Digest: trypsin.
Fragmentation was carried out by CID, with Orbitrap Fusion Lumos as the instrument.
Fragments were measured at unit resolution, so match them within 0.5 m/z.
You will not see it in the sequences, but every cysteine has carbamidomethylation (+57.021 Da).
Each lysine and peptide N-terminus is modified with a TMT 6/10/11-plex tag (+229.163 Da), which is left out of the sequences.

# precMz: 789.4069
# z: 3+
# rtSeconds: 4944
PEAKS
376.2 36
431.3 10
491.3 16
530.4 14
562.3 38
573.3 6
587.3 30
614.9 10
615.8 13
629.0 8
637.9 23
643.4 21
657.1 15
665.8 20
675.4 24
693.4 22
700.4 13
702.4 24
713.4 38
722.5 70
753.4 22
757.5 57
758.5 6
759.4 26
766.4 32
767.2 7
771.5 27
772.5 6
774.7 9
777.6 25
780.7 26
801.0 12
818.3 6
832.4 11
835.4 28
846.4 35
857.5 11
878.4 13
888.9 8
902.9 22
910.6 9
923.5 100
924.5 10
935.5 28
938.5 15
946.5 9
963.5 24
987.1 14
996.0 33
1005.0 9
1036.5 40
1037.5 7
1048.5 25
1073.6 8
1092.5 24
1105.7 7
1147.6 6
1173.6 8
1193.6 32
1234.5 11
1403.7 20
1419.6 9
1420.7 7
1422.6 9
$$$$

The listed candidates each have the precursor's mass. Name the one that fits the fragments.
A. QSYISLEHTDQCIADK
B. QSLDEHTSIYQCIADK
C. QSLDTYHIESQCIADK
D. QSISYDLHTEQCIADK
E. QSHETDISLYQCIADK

D

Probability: 0.99
Matched peaks: [(923.5, "b6"), (722.5, "y10²⁺"), (757.5, "b11-H2O²⁺"), (1036.5, "b7"), (562.3, "y3"), (713.4, "y10-H2O²⁺"), (376.2, "y1"), (846.4, "b12²⁺"), (996.0, "b15²⁺"), (1193.6, "y8"), (766.4, "b11²⁺"), (587.3, "b8²⁺"), (835.4, "y5"), (675.4, "y4"), (1092.5, "y7"), (702.4, "b10²⁺"), (963.5, "y6"), (637.9, "b9²⁺"), (693.4, "b10-H2O²⁺"), (902.9, "b13²⁺"), (1403.7, "b10"), (665.8, "y9²⁺"), (491.3, "y2"), (938.5, "b14²⁺"), (530.4, "a3"), (987.1, "b15-H2O²⁺"), (924.5, "b6 13C"), (946.5, "y6-NH3"), (1005.0, "y15²⁺"), (1173.6, "b8"), (629.0, "b9-H2O²⁺"), (1037.5, "b7 13C"), (818.3, "y5-NH3")]